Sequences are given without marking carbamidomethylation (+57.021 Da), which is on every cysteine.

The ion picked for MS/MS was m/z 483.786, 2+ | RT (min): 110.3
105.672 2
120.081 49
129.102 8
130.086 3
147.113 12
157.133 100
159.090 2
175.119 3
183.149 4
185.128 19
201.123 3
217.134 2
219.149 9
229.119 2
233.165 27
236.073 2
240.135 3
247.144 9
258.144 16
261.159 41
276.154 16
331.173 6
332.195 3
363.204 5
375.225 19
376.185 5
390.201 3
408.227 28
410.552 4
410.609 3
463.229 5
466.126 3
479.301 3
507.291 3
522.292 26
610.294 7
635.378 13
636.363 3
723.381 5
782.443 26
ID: AIFLFVEK, high
Modifications: none; Chemical formula: C49H75N9O11; Theoretical neutral mass: 965.5586 Da; Share of listed intensity explained: 87%; Bond coverage: 6 of 7; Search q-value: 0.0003; Observed mass: 965.557 Da
Peak annotations: 120.081: imm(F), 129.102: y(1)-H2O, 130.086: y(1)-NH3, 147.113: y(1), 157.133: a(2), 185.128: b(2), 201.123: int VE-CO, 219.149: int FV-CO, 229.119: int VE, 233.165: int IF-CO, 247.144: int FV, 258.144: y(2)-H2O, 261.159: int IF, 276.154: y(2), 332.195: b(3), 375.225: y(3), 376.185: int FVE, 408.227: int FLF, 522.292: y(4), 635.378: y(5), 782.443: y(6)

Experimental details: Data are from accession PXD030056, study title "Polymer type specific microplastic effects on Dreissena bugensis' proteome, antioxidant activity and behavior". Sampled organism(s): Dreissena rostriformis bugensis. Experimental condition: material: digestive gland. Digestion of the proteins employed trypsin. MS used: Q Exactive HF-X.